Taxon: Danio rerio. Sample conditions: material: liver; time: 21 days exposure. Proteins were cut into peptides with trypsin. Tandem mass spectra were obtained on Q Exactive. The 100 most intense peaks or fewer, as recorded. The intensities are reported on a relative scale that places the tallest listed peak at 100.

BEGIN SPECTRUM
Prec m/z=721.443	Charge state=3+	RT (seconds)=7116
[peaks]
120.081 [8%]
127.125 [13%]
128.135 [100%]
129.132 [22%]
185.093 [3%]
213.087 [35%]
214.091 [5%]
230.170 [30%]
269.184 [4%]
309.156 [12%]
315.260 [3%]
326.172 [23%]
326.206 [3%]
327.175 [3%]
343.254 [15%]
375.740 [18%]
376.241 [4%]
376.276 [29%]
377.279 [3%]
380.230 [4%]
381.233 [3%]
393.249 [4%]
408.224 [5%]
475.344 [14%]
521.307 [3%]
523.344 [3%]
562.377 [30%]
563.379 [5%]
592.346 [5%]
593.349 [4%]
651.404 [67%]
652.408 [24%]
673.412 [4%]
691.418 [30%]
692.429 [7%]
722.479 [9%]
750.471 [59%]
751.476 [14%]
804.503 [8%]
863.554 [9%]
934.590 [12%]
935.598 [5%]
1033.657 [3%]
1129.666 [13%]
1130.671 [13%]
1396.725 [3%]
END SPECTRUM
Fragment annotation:
ion	m/z
y1	376.276
y2	475.344
y3	562.377
y4	691.418
y5	804.503
y8	1129.666
b1	343.254
b4	651.404
b5	750.471
b6	863.554
b7	934.590
b8	1033.657
y4-18	673.412
a1	315.260
a5	722.479
int. PD-28	185.093
int. PD	213.087
int. PPN	309.156
int. PDL	326.172
int. PPNV	408.224
int. PPNVL	521.307
int. PPNVLA	592.346
whole tag	230.170
reporter ion	127.125
reporter ion	128.135
reporter ion	129.132
int. PD 13C	214.091
int. PDL 13C	327.175
y1 13C	377.279
y3 13C	563.379
int. PPNVLA 13C	593.349
b4 13C	652.408
b5 13C	751.476
b7 13C	935.598
y8 13C	1130.671
ID: [+229.1629]-LPPNVLAVPDLLESVK[+229.1629]
Reliability: confident, 99%
Modified residues: a TMT 6/10/11-plex tag on the N-terminus and a TMT 6/10/11-plex tag on K16 | Molecular formula: C95[13C]8H174N20[15N]2O27 | Calculated monoisotopic mass: 2161.3128 Da | Share of listed intensity explained: 91% | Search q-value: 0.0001 | Source protein: Glycerol-3-phosphate dehydrogenase [NAD(+)] (gpd1b, Q7T1E0) | Protein positions: 69-84 | Residues the ladder does not order: P2-N4, P9-L11